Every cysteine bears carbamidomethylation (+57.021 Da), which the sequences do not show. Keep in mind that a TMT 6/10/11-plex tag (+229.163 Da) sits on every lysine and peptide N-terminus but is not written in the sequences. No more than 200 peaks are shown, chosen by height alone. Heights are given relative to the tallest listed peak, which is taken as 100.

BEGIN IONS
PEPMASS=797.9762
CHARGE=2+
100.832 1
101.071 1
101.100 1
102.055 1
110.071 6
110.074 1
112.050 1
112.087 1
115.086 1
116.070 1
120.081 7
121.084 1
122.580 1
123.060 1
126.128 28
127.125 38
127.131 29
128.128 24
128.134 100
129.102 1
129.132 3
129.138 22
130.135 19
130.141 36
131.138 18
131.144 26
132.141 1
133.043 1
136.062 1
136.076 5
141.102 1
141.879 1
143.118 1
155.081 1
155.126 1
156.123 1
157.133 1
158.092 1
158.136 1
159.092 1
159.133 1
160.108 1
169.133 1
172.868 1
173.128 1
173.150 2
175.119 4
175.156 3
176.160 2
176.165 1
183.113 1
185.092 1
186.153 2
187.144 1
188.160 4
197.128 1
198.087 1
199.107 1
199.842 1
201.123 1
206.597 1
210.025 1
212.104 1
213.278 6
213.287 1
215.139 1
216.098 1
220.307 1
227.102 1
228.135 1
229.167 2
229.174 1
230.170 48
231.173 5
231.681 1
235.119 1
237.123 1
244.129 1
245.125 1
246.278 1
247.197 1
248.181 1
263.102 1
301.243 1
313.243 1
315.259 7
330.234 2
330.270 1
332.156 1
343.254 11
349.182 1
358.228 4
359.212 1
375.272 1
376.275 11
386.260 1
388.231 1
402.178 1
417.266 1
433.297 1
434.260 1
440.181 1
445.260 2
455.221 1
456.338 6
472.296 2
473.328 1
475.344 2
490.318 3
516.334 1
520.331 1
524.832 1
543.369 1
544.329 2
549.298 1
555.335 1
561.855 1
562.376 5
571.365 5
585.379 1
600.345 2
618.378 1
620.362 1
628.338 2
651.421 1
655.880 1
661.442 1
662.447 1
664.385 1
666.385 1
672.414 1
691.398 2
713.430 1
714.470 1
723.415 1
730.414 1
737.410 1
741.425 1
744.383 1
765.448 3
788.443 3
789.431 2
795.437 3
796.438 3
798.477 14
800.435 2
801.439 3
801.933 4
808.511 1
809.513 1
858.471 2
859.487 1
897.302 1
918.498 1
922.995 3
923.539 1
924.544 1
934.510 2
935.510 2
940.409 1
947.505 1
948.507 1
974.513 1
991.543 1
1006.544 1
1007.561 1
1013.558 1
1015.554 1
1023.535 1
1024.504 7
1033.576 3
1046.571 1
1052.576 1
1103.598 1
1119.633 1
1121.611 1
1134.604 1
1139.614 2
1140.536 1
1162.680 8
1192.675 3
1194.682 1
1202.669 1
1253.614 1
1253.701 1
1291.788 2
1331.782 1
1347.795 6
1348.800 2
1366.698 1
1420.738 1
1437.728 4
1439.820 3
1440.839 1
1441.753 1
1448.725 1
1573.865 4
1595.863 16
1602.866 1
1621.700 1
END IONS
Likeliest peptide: LLSEDFVSVK
How sure: confident
Mods: only the fixed ones; Theoretical neutral mass: 1593.9384 Da; Precursor error: -0.3 ppm; Explained intensity: 66%; Source protein: Spermatogenesis-associated protein 20 (SPATA20, Q8TB22); Position in protein: 129-138; Taxon: Homo sapiens
Peaks accounted for: 376.275 y1; 475.344 y2; 562.376 y3; 661.442 y4; 808.511 y5; 923.539 y6; 1052.576 y7; 1139.614 y8; 343.254 b1; 456.338 b2; 543.369 b3; 672.414 b4; 934.510 b6; 1033.576 b7; 1121.611 y8-H2O; 315.259 a1; 102.055 Imm-E; 120.081 Imm-F; 230.170 whole tag; 126.128 reporter; 127.125 reporter; 127.131 reporter; 128.128 reporter; 128.134 reporter; 129.132 reporter; 129.138 reporter; 130.135 reporter; 130.141 reporter; 131.138 reporter; 131.144 reporter; 121.084 Imm-F M+1; 132.141 reporter M+1; 231.173 whole tag M+1; 924.544 y6 M+1

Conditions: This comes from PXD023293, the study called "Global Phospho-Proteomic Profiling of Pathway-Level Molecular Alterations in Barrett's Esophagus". Sample species: Homo sapiens. Pilot study mapping proteome and phosphoproteome changes in Barrett's esophagus lesions versus paired adjacent normal squamous tissue and biopsies from non-Barrett's patients. Two cohorts of ten biopsies each (discovery, deeply fractionated; validation, shallow) were TMT-multiplexed, with phosphopeptide enrichment. Conditions of this sample: material: esophageal biopsy; multiplexed: Barrett's esophagus, paired adjacent normal and non-Barrett's control biopsies. Cleavage enzyme: trypsin. The instrument was Q Exactive HF-X. Charge deconvolution was applied to those fragments whose charge was readable.